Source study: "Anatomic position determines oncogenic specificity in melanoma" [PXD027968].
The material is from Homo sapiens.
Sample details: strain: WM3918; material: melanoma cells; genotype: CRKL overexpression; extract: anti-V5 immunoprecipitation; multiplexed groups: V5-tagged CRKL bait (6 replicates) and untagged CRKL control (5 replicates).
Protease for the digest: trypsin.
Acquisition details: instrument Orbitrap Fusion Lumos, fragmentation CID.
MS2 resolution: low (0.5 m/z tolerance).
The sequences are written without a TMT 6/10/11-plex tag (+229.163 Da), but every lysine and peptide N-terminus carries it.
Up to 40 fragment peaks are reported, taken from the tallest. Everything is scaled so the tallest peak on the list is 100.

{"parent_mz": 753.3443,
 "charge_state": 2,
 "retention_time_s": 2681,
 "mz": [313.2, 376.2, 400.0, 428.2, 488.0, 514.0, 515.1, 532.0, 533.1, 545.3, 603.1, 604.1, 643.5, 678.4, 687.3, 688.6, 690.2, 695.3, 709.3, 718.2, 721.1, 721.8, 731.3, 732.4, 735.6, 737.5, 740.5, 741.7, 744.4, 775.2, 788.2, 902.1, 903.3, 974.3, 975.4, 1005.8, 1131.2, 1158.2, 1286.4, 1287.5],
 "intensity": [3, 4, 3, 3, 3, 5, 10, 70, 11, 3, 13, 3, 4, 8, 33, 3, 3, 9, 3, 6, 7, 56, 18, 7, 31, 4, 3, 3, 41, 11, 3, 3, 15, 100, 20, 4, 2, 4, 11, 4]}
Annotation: 532.0 -> y5+ | 603.1 -> y6+ | 718.2 -> y7+ | 775.2 -> y8+ | 488.0 -> b3+ | 545.3 -> b4+ | 731.3 -> b5+ | 788.2 -> b6+ | 903.3 -> b7+ | 974.3 -> b8+ | 1286.4 -> b11+ | 515.1 -> y5-NH3+ | 744.4 -> precursor-H2O++ | 533.1 -> y5+ M+1 | 604.1 -> y6+ M+1 | 732.4 -> b5+ M+1 | 975.4 -> b8+ M+1 | 1287.5 -> b11+ M+1
Candidate: NSGGWGDAPSQSN
ID confidence: 99%
Mods: only the fixed ones
Elemental formula: C59[13C]4H93N18[15N]O24
Theoretical neutral mass: 1504.6745 Da
Precursor error: -0.3 ppm
Matched intensity: 63%
Bonds covered: 7 of 12
Protein match: Trinucleotide repeat-containing gene 6B protein (TNRC6B, Q9UPQ9)
Protein positions: 662-674
Protein's organism: Homo sapiens
Termini: one end was not made by the enzyme
Order taken from the database: N1-G3, P9-Q11, S12-N13